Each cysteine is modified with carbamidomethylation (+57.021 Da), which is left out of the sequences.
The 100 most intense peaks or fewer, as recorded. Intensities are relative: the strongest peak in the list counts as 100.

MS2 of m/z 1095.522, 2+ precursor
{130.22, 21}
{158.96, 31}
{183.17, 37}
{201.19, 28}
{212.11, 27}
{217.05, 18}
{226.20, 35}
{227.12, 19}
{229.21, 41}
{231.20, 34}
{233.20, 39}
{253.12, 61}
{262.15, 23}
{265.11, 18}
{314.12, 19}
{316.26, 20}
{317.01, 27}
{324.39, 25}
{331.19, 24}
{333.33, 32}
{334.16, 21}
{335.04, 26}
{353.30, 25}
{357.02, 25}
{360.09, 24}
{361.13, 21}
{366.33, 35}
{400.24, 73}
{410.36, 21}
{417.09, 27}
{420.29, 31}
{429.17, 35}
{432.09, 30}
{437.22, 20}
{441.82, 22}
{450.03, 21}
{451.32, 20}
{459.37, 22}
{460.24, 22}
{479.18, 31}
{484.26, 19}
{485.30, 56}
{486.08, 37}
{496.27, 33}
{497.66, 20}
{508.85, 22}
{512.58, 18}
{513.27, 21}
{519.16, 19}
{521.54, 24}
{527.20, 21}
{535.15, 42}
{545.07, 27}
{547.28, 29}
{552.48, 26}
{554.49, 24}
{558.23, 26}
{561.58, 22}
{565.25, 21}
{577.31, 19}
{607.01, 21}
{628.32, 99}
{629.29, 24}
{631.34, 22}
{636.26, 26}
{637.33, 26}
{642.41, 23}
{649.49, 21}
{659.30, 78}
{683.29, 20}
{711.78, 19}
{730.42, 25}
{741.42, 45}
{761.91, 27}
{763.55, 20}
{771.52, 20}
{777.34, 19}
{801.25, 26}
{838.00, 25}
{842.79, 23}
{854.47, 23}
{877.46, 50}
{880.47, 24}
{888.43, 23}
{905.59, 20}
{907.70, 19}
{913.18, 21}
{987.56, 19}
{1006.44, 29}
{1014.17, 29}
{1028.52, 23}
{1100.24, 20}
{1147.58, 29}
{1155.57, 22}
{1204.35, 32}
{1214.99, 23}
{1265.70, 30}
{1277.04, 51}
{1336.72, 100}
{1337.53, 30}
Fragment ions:
201.19 a2
229.21 b2
485.30 a4
513.27 b4
628.32 b5
629.29 b5 isotope
642.41 y5-NH3
659.30 y5
741.42 b6
854.47 b7
888.43 y7-NH3
905.59 y7
1006.44 y8
1265.70 y10
1336.72 y11
1337.53 y11 isotope
Top candidate: DIFHDLIACVTMDNLQER
Probability correct: 99%
Mods: only the fixed ones
Elemental formula: C93H148N26O31S2
Calculated monoisotopic mass: 2189.0245 Da
Share of listed intensity explained: 23%
Measured neutral mass: 2189.029 Da

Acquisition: Sample origin: Rattus norvegicus. The sample was digested using trypsin. Acquired on Orbitrap Fusion. Fragment m/z values are accurate only to about 0.5.